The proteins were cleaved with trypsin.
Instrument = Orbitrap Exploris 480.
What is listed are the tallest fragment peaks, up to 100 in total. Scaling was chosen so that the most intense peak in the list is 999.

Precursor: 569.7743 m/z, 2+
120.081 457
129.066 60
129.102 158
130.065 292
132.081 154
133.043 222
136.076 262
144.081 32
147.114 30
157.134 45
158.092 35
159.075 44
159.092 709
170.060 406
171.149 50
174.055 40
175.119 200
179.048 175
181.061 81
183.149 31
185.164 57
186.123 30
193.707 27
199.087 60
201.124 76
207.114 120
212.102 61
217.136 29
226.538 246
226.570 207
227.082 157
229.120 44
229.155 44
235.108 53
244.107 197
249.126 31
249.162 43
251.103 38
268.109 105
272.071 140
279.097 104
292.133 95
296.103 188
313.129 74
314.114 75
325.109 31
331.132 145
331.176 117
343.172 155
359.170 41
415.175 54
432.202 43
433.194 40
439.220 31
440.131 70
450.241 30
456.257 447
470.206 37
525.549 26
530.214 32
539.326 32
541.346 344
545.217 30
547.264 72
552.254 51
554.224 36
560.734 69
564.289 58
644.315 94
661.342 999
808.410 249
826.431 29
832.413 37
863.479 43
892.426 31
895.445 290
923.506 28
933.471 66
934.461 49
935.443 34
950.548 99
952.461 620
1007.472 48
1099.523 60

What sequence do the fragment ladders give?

Precursor record: m/z 569.7743 | charge 2+ | neutral mass 1137.534 Da.

Reading from the C-terminal end, the y series starts at water plus a proton (19.018):
y1 175.119: +156.101 = R
y3 450.241: +275.122 = a gap that could be F + Q, or K + M(+15.99)
y4 564.289: +114.048 = N
y5 661.342: +97.053 = P
y6 808.410: +147.068 = F
y7 895.445: +87.035 = S
y8 952.461: +57.016 = G
MH+ minus the last y ion: 186.08 = W

Sequence with mass gaps: WGSFPN<gap 275.122>R.

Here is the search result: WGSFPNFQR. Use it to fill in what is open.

275.122 Da is FQ, whose residues add up to 275.127.
Its calculated mass is 1137.536 Da, and the precursor gives 1137.534.

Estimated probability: 99%
Assigned peaks: 175.119 y1 +R; 450.241 y3 +FQ; 564.289 y4 +N; 661.342 y5 +P; 331.176 y5 2+; 808.410 y6 +F; 895.445 y7 +S; 952.461 y8 +G; 244.107 b2 +WG; 158.092 y1-NH3; 547.264 y4-NH3; 644.315 y5-NH3; 439.220 y7-H2O 2+; 934.461 y8-H2O; 935.443 y8-NH3; 313.129 b3-H2O; 207.114 internal-SF-CO; 212.102 internal-PN; 235.108 internal-SF; 359.170 internal-FPN; 120.081 F immonium; 159.092 W immonium